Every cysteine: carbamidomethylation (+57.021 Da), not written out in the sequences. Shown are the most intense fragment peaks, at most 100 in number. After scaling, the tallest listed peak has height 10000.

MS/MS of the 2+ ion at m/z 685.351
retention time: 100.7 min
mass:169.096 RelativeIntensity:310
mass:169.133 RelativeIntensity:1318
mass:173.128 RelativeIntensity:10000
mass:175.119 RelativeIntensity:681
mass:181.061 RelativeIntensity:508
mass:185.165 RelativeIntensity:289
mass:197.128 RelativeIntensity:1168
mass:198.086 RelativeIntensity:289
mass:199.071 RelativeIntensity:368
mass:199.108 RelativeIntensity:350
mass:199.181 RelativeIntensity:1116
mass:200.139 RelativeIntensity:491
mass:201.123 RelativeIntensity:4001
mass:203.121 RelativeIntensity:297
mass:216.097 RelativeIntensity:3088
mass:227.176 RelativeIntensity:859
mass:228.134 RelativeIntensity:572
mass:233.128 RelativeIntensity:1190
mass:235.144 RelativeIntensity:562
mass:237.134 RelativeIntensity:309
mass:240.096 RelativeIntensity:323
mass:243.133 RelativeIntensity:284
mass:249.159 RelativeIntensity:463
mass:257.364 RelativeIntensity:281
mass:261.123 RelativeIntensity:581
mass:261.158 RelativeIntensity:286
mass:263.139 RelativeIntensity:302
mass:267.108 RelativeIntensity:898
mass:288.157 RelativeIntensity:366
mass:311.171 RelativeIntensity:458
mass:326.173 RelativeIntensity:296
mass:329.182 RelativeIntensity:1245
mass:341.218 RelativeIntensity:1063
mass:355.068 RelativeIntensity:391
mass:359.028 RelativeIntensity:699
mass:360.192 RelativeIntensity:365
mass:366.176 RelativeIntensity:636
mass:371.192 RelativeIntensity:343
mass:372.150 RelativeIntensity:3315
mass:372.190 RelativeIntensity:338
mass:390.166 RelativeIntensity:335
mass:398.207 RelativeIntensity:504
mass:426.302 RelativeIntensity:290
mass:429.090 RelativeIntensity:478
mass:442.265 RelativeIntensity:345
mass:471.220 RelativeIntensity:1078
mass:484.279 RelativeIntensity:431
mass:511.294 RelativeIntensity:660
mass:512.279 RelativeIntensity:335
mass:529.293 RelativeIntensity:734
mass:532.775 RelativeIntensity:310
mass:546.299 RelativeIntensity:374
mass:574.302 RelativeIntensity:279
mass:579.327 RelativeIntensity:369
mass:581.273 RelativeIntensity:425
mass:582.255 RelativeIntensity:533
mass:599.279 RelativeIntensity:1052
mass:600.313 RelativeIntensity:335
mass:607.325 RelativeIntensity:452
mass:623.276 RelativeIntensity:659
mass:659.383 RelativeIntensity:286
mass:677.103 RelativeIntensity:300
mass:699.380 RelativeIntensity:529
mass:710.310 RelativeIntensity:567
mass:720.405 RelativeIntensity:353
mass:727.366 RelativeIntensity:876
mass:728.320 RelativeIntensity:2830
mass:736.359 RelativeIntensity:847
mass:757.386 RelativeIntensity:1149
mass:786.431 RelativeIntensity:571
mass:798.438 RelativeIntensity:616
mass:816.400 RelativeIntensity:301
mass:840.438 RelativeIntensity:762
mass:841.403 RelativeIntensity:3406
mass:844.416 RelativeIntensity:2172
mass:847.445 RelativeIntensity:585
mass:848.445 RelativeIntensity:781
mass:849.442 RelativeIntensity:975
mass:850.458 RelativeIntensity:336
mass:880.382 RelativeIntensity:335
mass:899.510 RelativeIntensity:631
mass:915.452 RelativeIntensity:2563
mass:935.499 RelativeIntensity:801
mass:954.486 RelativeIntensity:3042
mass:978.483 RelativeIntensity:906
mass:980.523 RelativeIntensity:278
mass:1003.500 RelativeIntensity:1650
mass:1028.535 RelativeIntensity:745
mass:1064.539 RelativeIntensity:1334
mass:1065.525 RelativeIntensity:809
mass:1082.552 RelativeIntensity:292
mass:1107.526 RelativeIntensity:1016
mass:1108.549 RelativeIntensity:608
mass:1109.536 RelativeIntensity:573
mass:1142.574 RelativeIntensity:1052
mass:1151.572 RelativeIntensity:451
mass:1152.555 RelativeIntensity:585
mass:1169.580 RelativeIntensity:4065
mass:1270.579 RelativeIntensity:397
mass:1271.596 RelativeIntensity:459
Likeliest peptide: TVSQLLEQVHES
Confidence: firm
Elemental formula: C58H96N16O22 | Calculated monoisotopic mass: 1368.6885 Da | Cleavages seen: 8 of 11 | Protein's organism: Aquifex aeolicus | Precursor neutral mass: 1368.687 Da | Order not fixed by the main ion series: T1-V2, H10-S12
Peak assignments: 173.128 a(2) | 1169.580 y(10) | 201.123 b(2) | 841.403 y(7) | 372.150 y(3) | 216.097 int SQ | 954.486 y(8) | 728.320 y(6) | 1064.539 y(9)-H2O | 329.182 int SQL | 199.181 int LL-CO | 471.220 y(4) | 599.279 y(5) | 267.108 int HE | 227.176 int LL | 1065.525 y(9)-NH3 | 529.293 b(5) | 366.176 int VHE | 1152.555 y(10)-NH3 | 228.134 int QV | 710.310 y(6)-H2O | 582.255 y(5)-NH3 | 398.207 b(4)-H2O | 200.139 int QV-CO | 311.171 int SQL-H2O | 1151.572 y(10)-H2O | 484.279 int QLLE | 581.273 y(5)-H2O | 288.157 b(3) | 442.265 int SQLL | 371.192 int LEQ | 532.775 y(9)-H2O 2+ | 237.134 int VH | 1082.552 y(9) | 198.086 int SQ-H2O | 243.133 int LE

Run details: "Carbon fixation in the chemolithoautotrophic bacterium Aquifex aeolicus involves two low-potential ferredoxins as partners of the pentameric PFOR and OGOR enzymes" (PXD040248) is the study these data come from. Organism: Aquifex aeolicus. The peptides result from digestion with trypsin. These are HCD spectra acquired on Q Exactive.